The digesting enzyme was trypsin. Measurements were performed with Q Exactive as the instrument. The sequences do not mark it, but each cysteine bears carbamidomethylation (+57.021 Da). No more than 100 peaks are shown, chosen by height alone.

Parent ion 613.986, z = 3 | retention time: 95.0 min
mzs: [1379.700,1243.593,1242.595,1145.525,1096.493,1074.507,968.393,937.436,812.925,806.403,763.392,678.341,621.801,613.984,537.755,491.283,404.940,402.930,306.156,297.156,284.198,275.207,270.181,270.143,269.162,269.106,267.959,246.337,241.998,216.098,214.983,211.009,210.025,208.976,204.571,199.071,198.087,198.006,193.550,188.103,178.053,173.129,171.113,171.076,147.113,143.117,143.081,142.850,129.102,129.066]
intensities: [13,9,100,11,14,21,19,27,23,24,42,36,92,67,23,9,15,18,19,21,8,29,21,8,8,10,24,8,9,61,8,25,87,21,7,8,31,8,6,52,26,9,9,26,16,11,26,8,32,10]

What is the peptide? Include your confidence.
1) NTVGLLPAHMWETDKK: 99%

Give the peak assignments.
129.102 is y1-H2O; 143.117 is int(GL-CO); 147.113 is y1; 171.113 is int(GL); 188.103 is a2; 198.087 is b2-H2O; 199.071 is b2-NH3; 216.098 is b2; 269.106 is int(HM); 270.181 is int(VGL); 275.207 is y2; 284.198 is int(GLL); 297.156 is b3-H2O; 306.156 is int(PAH); 491.283 is y4; 537.755 is y8(2+); 613.984 is precursor(3+); 621.801 is y10(2+); 678.341 is y11(2+); 763.392 is y13(2+); 806.403 is y6; 812.925 is y14(2+); 937.436 is y7; 1074.507 is y8; 1145.525 is y9; 1242.595 is y10; 1243.593 is y10 iso1

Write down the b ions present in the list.
b2.

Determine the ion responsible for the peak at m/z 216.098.
The peak at m/z 216.098 comes from b2, that is, the first 2 residues (NT), charge 1+.